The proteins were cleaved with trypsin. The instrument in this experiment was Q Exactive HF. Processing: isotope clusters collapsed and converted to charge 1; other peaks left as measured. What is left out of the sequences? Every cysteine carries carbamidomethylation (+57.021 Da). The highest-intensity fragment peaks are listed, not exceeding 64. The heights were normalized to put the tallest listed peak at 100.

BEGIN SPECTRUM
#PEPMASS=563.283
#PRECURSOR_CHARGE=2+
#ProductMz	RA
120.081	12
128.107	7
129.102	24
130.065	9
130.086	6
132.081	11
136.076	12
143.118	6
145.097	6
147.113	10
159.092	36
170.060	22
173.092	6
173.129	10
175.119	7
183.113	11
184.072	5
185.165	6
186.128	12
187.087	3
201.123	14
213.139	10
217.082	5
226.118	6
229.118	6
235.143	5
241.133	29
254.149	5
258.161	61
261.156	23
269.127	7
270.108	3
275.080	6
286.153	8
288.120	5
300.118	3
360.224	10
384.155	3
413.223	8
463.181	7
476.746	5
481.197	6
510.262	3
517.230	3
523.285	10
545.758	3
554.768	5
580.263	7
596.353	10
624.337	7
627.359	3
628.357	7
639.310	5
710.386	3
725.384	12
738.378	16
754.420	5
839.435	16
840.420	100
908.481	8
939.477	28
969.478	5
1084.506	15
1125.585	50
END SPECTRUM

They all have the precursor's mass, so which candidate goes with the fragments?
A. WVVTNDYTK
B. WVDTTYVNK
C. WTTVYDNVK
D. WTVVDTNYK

Option: B; peptide: WVDTTYVNK. Count of matched b and y ions: 4 for A, 9 for B, 3 for C and 2 for D.

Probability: 0.99
Fragment ions:
129.102 y1-H2O
130.086 y1-NH3
136.076 imm Y
147.113 y1
159.092 imm W
217.082 internal DT
258.161 a2
261.156 y2
286.153 b2
360.224 y3
523.285 y4
554.768 precursor-NH3(2+)
624.337 y5
725.384 y6
840.420 y7
939.477 y8